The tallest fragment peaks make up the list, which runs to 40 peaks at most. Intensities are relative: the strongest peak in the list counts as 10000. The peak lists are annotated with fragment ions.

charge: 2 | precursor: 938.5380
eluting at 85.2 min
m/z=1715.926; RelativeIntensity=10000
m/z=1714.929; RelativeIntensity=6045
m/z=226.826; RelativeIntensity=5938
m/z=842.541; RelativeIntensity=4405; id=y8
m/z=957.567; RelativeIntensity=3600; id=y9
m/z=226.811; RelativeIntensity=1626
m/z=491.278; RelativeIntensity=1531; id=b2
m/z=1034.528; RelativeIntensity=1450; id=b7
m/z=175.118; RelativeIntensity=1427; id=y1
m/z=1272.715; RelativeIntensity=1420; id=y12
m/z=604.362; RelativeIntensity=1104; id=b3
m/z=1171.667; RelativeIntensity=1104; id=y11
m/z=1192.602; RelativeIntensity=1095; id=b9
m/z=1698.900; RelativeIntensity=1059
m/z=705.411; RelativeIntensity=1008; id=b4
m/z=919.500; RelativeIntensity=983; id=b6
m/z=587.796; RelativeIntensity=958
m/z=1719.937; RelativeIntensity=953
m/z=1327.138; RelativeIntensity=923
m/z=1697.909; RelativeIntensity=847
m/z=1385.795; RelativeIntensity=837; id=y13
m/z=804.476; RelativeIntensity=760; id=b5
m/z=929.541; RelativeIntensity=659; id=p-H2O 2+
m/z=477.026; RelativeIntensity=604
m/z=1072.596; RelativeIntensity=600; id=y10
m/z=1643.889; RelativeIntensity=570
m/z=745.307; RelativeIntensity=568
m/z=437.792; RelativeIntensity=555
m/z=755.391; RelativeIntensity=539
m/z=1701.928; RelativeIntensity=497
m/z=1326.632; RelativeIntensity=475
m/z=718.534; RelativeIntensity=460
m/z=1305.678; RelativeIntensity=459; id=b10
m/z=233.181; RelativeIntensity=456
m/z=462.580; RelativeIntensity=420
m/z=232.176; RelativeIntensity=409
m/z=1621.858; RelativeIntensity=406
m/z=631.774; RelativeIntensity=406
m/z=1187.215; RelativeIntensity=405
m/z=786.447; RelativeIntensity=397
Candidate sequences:
1. (tmtpro)-GELTVDDSAIIGIIR | very strong, 99%
PTMs: a TMTpro tag on the N-terminus
Calculated monoisotopic mass: 1875.0638 Da
Explained intensity: 39%
Bond coverage: 9 of 14
Observed mass: 1875.061 Da
Residues whose order the peaks leave open: G1-E2, S8-A9, I11-I14

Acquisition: Cleavage enzyme: trypsin. Note that the instrument was Orbitrap Fusion Lumos.